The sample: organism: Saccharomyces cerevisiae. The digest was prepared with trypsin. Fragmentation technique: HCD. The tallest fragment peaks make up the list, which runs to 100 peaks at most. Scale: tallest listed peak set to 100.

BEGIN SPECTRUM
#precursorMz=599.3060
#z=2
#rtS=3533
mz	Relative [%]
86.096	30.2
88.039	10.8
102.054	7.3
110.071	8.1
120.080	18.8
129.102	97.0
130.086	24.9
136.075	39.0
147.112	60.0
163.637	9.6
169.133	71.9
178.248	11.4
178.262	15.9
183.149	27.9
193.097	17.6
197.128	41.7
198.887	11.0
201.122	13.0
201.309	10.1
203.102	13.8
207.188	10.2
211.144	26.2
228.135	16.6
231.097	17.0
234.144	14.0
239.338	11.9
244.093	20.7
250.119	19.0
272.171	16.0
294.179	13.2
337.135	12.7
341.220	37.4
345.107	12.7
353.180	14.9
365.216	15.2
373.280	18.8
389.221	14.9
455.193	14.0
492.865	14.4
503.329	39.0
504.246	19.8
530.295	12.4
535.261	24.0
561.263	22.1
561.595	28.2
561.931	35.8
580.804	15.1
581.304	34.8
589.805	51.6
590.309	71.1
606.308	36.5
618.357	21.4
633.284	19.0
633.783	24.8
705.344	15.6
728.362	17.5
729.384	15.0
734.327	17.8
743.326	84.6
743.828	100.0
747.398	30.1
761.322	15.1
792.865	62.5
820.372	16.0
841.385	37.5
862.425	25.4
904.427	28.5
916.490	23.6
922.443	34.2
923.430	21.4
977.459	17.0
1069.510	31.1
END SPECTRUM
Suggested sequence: KFGHAYEAFK 99%
Mods: none; Calculated monoisotopic mass: 1196.5978 Da; Error: -0.3 ppm; Measured neutral mass: 1196.597 Da; Order not shown by the fragments: G3-H4, A5-E7
Fragment ions: y(1)-H2O at 129.102, precursor-H2O²⁺ at 590.309, y(1) at 147.112, imm. Y at 136.075, y(8) at 922.443, y(9) at 1069.510, b(8) at 904.427, y(1)-NH3 at 130.086, y(9)²⁺ at 535.261, imm. F at 120.080, y(6) at 728.362, y(3) at 365.216, y(2) at 294.179, imm. H at 110.071, imm. E at 102.054